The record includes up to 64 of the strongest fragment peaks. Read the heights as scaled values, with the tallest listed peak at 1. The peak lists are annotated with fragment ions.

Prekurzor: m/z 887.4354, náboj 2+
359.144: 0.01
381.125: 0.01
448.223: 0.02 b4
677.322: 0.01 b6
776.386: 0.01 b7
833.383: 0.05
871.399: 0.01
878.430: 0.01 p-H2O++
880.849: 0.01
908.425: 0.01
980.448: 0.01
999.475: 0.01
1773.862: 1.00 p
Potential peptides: {"KGFDTQVYTTSEIER": "60%"}

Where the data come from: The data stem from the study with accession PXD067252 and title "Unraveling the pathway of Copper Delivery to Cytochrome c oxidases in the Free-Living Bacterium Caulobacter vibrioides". The sample material stems from Caulobacter vibrioides NA1000. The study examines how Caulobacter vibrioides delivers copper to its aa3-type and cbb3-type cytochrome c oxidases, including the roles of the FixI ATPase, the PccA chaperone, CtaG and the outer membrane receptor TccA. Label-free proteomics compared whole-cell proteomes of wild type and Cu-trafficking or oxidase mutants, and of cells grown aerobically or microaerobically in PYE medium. Sample details: strain: NA1000; material: whole cells. Proteins were cut into peptides with trypsin. Instrument: timsTOF Pro.